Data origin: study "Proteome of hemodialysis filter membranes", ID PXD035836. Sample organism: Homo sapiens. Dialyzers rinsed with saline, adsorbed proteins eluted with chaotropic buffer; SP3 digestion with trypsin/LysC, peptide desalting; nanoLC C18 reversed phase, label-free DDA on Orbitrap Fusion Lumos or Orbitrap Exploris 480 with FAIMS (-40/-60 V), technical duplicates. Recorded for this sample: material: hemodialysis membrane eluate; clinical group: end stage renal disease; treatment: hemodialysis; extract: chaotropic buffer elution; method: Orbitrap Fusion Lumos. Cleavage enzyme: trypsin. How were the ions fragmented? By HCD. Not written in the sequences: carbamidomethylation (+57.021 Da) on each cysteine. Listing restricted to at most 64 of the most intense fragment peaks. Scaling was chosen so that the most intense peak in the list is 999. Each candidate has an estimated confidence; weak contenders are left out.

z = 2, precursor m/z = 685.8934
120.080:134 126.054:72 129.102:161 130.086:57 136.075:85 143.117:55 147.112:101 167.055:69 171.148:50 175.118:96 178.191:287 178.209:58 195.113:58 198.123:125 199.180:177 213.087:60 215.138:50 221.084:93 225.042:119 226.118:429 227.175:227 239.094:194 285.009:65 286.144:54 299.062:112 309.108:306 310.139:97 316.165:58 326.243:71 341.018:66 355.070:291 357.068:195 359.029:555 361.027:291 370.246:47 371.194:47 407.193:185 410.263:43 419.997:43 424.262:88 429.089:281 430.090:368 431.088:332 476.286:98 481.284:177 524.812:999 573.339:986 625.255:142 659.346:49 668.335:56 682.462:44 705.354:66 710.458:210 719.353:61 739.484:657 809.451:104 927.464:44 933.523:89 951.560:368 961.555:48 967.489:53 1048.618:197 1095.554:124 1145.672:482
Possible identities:
1. PQPPPDPLLLQR (confidence 80%)
2. other (confidence 20%)
Neutral mass: 1369.772 Da
Labelled peaks: 524.812 -> y9++, 573.339 -> y10++, 739.484 -> y6, 1145.672 -> y10, 226.118 -> b2, 951.560 -> y8, 1048.618 -> y9, 407.193 -> int PPPD, 198.123 -> a2, 476.286 -> y8++, 310.139 -> int PPD, 175.118 -> y1, 370.246 -> y6++